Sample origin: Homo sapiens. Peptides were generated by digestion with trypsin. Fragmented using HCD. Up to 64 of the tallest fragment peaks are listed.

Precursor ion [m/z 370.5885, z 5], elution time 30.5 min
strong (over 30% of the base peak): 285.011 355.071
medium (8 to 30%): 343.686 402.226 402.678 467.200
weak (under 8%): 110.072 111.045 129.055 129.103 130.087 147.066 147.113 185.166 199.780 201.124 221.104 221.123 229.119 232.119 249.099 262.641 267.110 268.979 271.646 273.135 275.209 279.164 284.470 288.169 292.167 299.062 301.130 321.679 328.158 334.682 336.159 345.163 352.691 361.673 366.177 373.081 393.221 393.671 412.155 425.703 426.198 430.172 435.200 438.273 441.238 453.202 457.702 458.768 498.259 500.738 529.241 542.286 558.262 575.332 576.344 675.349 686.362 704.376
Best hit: RFHTM[Oxidation]DELVEHYKK (high)
Calculated mass: 1847.8989 Da; Error: +3.9 ppm; Explained intensity: 39%; From protein: Cytoplasmic protein NCK2 (NCK2, O43639); Protein's organism: Homo sapiens
What each peak is:
* 147.113 = y1 +K
* 275.209 = y2 +K
* 438.273 = y3 +Y
* 575.332 = y4 +H
* 288.169 = y4^2
* 704.376 = y5 +E
* 352.691 = y5^2
* 402.226 = y6^2 +V
* 458.768 = y7^2 +L
* 441.238 = b3 +RFH
* 221.123 = b3^2
* 542.286 = b4 +T
* 271.646 = b4^2
* 345.163 = b5^2 +M[Oxidation]
* 402.678 = b6^2 +D
* 467.200 = b7^2 +E
* 129.103 = y1-H2O
* 130.087 = y1-NH3
* 686.362 = y5-H2O
* 343.686 = y5-H2O^2
* 393.221 = y6-H2O^2
* 262.641 = b4-H2O^2
* 336.159 = b5-H2O^2
* 393.671 = b6-H2O^2
* 366.177 = internal VEH
* 430.172 = internal EHY
* 529.241 = internal VEHY
* 110.072 = imm H